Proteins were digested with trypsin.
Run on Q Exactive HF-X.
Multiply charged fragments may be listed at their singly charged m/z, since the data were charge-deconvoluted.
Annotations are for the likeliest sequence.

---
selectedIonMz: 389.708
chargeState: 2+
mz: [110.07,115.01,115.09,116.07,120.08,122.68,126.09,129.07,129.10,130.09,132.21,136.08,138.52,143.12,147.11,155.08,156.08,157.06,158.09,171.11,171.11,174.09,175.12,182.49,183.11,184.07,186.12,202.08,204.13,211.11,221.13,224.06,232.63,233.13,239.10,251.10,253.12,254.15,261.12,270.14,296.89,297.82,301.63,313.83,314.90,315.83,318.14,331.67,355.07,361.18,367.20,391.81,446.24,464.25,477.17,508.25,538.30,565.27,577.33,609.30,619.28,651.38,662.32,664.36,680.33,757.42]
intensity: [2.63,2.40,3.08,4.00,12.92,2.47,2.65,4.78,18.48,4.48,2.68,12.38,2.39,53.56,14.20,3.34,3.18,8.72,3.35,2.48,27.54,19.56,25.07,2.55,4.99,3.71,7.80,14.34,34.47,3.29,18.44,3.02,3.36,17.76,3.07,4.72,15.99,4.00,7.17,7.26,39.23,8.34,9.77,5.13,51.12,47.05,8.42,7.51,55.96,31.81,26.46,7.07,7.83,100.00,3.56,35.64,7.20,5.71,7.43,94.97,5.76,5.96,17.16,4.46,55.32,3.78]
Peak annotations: 147.11 (y(1) +K) | 204.13 (y(2) +G) | 367.20 (y(3) +Y) | 464.25 (y(4) +P) | 232.63 (y(4)^2) | 577.33 (y(5) +L) | 664.36 (y(6) +S) | 202.08 (b(2) +NS) | 129.10 (y(1)-18) | 130.09 (y(1)-17) | 186.12 (y(2)-18) | 446.24 (y(4)-18) | 184.07 (b(2)-18) | 174.09 (a(2)) | 318.14 (internal PYG) | 136.08 (imm(Y))
Peptide candidates:
1. NSLPYGK	secure
Modifications: none
Calculated monoisotopic mass: 777.4021 Da
Intensity explained: 28%
Backbone bonds with an ion: 6 of 6
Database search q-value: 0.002
Observed mass: 777.401 Da